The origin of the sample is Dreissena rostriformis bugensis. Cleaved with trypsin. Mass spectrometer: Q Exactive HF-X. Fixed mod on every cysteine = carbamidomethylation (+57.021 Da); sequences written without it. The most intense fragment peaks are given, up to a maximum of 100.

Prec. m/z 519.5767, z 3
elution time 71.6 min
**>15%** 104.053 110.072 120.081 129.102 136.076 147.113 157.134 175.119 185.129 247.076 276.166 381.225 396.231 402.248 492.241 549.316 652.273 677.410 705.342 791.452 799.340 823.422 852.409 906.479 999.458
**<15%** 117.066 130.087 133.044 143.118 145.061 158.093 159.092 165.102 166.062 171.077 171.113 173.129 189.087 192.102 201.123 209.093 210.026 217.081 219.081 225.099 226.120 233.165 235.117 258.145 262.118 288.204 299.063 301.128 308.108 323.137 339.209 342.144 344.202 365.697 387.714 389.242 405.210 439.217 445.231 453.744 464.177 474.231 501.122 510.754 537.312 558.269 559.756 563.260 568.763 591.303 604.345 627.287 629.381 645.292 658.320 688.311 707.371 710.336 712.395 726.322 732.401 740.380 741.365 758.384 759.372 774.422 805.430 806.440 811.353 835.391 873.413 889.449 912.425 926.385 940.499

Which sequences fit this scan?
SGIYHSIFCSQ(+0.98)TR, probability 99%

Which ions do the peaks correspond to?
immonium F (120.081) | immonium Y (136.076) | y1 (175.119) | y4 (492.241) | y5 (652.273) | y2 (276.166) | immonium H (110.072) | y6 (799.340) | y8 (999.458) | immonium C(cam) (133.044) | b3 (258.145) | b7-H2O (740.380) | b6-H2O (627.287) | b5 (558.269) | y7 (912.425) | b2 (145.061) | b7 (758.384) | y3 (405.210) | a2 (117.066) | y9^2 (568.763) | y1-NH3 (158.093) | y4-H2O (474.231) | y9-H2O^2 (559.756)

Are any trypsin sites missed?
No site was missed.

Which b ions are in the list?
b2, b3, b5 and b7.